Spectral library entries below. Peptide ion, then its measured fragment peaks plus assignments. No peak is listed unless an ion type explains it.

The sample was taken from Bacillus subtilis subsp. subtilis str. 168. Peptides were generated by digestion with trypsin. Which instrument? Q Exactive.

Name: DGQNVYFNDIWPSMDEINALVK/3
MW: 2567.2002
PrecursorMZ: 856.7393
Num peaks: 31
120.081 12 F immonium
129.103 5 y1-H2O
130.087 5 y1-NH3
136.076 12 Y immonium
147.113 9 y1
157.098 8 internal PS-CO
159.092 100 W immonium
185.092 11 internal PS
246.182 6 y2
299.170 5 internal INA
301.114 5 b3
398.133 5 b4-NH3
415.155 10 b4
431.159 6 internal PSMD
497.199 6 b5-NH3
514.226 21 b5
540.210 10 internal YFND
544.347 8 y5
560.203 5 internal PSMDE
657.431 6 y6
660.268 4 b6-NH3
673.284 4 internal PSMDEI
677.292 5 b6
786.474 4 y7
824.356 4 b7
901.499 12 y8
1032.541 10 y9
1053.435 6 b9
1119.573 19 y10
1216.627 79 y11
1402.706 11 y12
ID confidence: almost certain